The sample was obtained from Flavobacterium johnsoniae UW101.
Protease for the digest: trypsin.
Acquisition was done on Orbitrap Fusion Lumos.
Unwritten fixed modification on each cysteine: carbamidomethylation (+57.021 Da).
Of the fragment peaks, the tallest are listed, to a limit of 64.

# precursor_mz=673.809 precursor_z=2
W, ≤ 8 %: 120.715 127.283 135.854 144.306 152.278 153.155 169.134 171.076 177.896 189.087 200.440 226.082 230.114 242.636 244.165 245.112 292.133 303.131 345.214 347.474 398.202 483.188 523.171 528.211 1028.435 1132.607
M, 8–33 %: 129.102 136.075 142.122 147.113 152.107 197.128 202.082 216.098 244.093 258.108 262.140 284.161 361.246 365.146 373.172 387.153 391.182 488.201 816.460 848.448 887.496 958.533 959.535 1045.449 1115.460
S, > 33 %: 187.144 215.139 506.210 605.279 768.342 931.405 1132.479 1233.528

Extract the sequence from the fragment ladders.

Precursor m/z 673.809 at 2+ works out to 1345.603 Da neutral mass.

The y series goes from the C-terminus, and its starting value is water plus a proton (19.018):
y1 147.113: +128.095 = K
y2 262.140: +115.027 = D
y3 391.182: +129.042 = E
y4 506.210: +115.028 = D
y5 605.279: +99.069 = V
y6 768.342: +163.063 = Y
y7 931.405: +163.063 = Y
y8 1045.449: +114.044 = N
y9 1132.479: +87.030 = S
y10 1233.528: +101.049 = T
MH+ minus the last y ion: 113.08 = L/I

The assignment is ITSNYYVDEDK, and calculation gives its mass as 1345.604 Da. The mass differences alone cannot distinguish L from I.

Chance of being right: 0.99
Peaks accounted for: y1 147.113, y2 262.140, y3 391.182, y4 506.210, y5 605.279, y6 768.342, y7 931.405, y8 1045.449, y9 1132.479, y10 1233.528, b2 215.139, y1-H2O 129.102, y2-NH3 245.112, y3-H2O 373.172, y4-H2O 488.201, y9-NH3 1115.460, b2-H2O 197.128, b3-H2O 284.161, b4-H2O 398.202, a2 187.144, int TS-H2O 171.076, int TS 189.087, int SN 202.082, int TSN 303.131, int SNY 365.146, int SNYY 528.211, imm. Y 136.075